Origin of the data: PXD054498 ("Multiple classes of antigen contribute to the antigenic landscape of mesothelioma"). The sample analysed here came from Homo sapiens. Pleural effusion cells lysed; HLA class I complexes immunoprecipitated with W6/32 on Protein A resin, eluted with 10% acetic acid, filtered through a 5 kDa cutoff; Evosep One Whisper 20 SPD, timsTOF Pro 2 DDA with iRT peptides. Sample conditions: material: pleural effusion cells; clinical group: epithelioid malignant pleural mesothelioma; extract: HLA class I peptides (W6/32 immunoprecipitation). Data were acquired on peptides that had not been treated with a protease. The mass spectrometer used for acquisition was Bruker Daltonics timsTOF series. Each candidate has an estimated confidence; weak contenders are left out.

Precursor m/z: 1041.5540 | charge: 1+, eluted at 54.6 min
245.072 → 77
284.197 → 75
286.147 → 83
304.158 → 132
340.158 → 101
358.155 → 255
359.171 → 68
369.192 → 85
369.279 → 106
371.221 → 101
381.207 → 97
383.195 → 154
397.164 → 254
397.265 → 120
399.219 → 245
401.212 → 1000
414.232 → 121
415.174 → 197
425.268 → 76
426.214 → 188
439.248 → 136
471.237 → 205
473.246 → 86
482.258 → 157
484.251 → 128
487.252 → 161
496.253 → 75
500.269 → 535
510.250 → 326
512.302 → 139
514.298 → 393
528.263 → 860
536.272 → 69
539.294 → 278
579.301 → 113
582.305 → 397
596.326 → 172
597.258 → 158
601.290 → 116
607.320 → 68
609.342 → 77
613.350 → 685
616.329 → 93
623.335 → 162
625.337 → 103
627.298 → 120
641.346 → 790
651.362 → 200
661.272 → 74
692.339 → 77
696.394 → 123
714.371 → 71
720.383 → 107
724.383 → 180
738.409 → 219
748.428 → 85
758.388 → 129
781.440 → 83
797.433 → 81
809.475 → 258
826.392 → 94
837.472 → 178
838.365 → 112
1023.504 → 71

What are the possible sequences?
IEDLGLPVW
ID confidence: 0.99

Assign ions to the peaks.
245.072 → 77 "?"
284.197 → 75 "int. LGL"
286.147 → 83 "?"
304.158 → 132 "y2"
340.158 → 101 "?"
358.155 → 255 "b3"
359.171 → 68 "?"
369.192 → 85 "?"
369.279 → 106 "?"
371.221 → 101 "?"
381.207 → 97 "?"
383.195 → 154 "?"
397.164 → 254 "?"
397.265 → 120 "?"
399.219 → 245 "int. DLGL"
401.212 → 1000 "y3"
414.232 → 121 "?"
415.174 → 197 "int. EDLG"
425.268 → 76 "?"
426.214 → 188 "?"
439.248 → 136 "?"
471.237 → 205 "b4"
473.246 → 86 "?"
482.258 → 157 "?"
484.251 → 128 "?"
487.252 → 161 "?"
496.253 → 75 "?"
500.269 → 535 "a5"
510.250 → 326 "b5-H2O"
512.302 → 139 "?"
514.298 → 393 "y4"
528.263 → 860 "b5"
536.272 → 69 "?"
539.294 → 278 "?"
579.301 → 113 "?"
582.305 → 397 "?"
596.326 → 172 "?"
597.258 → 158 "?"
601.290 → 116 "?"
607.320 → 68 "?"
609.342 → 77 "?"
613.350 → 685 "a6"
616.329 → 93 "?"
623.335 → 162 "b6-H2O"
625.337 → 103 "?"
627.298 → 120 "?"
641.346 → 790 "b6"
651.362 → 200 "?"
661.272 → 74 "?"
692.339 → 77 "?"
696.394 → 123 "?"
714.371 → 71 "?"
720.383 → 107 "b7-H2O"
724.383 → 180 "?"
738.409 → 219 "b7"
748.428 → 85 "?"
758.388 → 129 "?"
781.440 → 83 "y7-H2O"
797.433 → 81 "?"
809.475 → 258 "a8"
826.392 → 94 "?"
837.472 → 178 "b8"
838.365 → 112 "?"
1023.504 → 71 "precursor-H2O"

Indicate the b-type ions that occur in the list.
b3, b4, b5, b6, b7 and b8.